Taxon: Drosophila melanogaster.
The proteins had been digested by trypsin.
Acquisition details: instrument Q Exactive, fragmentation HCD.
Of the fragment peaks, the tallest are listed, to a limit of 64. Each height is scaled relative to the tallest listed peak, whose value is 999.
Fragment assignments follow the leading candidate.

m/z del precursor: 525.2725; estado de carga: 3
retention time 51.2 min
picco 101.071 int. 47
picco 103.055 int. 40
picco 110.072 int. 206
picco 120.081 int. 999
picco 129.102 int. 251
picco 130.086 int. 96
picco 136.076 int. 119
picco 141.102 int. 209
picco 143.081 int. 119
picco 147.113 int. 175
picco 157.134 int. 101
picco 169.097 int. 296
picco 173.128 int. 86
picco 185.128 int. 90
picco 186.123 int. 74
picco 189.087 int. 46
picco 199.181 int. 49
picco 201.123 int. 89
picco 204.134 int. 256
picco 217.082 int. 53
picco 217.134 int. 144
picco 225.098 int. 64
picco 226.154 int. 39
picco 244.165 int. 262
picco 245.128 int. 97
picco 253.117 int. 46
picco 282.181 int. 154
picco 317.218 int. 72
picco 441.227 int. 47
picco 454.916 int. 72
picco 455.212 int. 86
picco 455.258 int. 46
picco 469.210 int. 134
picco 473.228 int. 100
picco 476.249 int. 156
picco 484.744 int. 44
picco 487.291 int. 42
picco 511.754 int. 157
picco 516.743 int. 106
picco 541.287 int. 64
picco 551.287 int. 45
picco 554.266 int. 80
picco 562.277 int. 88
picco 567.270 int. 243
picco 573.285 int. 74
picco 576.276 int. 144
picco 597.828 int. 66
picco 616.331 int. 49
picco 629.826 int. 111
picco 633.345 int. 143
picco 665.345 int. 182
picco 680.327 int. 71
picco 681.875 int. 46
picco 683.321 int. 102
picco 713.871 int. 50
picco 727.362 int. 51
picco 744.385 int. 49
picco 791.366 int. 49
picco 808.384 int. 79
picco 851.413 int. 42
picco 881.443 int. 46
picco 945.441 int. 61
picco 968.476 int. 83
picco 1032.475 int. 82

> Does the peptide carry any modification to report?
Yes. What should be reported: oxidation on M11.

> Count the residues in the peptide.
14 amino acid residues.

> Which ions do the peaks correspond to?
147.113 (y1+), 204.134 (y2+), 317.218 (y3+), 551.287 (y5+), 680.327 (y6+), 808.384 (y7+), 945.441 (y8+), 473.228 (y8++), 1032.475 (y9+), 516.743 (y9++), 573.285 (y10++), 629.826 (y11++), 665.345 (y12++), 713.871 (y13++), 476.249 (y13+++), 245.128 (b2+), 129.102 (y1-H2O+), 130.086 (y1-NH3+), 186.123 (y2-H2O+), 487.291 (y5-CH4SO+), 616.331 (y6-CH4SO+), 744.385 (y7-CH4SO+), 791.366 (y7-NH3+), 881.443 (y8-CH4SO+), 441.227 (y8-CH4SO++), 968.476 (y9-CH4SO+), 484.744 (y9-CH4SO++), 541.287 (y10-CH4SO++), 597.828 (y11-CH4SO++), 633.345 (y12-CH4SO++), 681.875 (y13-CH4SO++), 217.134 (a2+), 141.102 (internal PA-CO), 157.134 (internal AL-CO), 169.097 (internal PA), 173.128 (internal LS-CO), 185.128 (internal AL), 189.087 (internal ES-CO), 201.123 (internal LS), 217.082 (internal ES), 225.098 (internal SH), 282.181 (internal PAL), 101.071 (imm. Q), 110.072 (imm. H), 120.081 (imm. F)

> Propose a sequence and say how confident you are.
FPALLSHQESM[Oxidation]IGK - secure, 99%